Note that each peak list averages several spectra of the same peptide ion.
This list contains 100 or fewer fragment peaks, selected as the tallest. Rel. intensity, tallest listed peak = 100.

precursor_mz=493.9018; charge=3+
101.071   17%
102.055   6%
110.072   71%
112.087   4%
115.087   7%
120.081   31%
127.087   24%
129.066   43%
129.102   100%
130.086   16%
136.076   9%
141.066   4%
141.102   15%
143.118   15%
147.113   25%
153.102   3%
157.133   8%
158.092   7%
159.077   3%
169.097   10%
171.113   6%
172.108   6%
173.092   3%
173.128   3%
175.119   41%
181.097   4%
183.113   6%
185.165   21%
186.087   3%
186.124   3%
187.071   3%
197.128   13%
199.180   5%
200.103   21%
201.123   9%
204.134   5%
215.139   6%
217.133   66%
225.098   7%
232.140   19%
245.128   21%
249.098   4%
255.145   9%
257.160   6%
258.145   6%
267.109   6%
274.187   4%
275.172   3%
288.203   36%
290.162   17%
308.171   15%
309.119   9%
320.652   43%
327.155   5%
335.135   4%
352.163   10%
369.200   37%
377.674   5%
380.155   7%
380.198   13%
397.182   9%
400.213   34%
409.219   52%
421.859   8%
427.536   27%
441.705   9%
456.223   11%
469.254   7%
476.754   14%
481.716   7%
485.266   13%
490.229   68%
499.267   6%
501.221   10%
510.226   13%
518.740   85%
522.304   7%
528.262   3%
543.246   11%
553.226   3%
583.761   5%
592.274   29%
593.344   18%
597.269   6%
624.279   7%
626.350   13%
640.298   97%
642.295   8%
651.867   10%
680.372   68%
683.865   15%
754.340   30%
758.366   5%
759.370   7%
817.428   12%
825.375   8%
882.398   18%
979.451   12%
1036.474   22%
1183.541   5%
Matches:
* AGAPFGPGANPM(carb)HGR (secure, 99%)
Molecular formula: C63H94N22O18S; Bonds covered: 13 of 14; Residues whose order the peaks leave open: A1-G2
Interpreted peaks: 640.298 is y5, 518.740 is y10++, 110.072 is immonium H, 490.229 is y9++, 217.133 is internal PF-CO, 320.652 is y5++, 129.066 is b2, 175.119 is y1, 369.200 is y3, 120.081 is immonium F, 754.340 is y6, 592.274 is y11++, 427.536 is y12+++, 1036.474 is y10, 200.103 is b3, 245.128 is internal PF, 232.140 is y2, 882.398 is y8, 101.071 is a2, 141.102 is internal AP-CO, 510.226 is y10-NH3++, 979.451 is y9, 543.246 is y4, 456.223 is internal PFGPG, 169.097 is internal AP, 441.705 is y8++, 825.375 is y7, 481.716 is y9-NH3++, 158.092 is y1-NH3, 172.108 is a3, 583.761 is y11-NH3++, 377.674 is y6++, 1183.541 is y11, 112.087 is immonium R-NH3, 186.087 is internal AN

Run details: Sampled organism(s): Escherichia coli. Tandem mass spectra were obtained by HCD.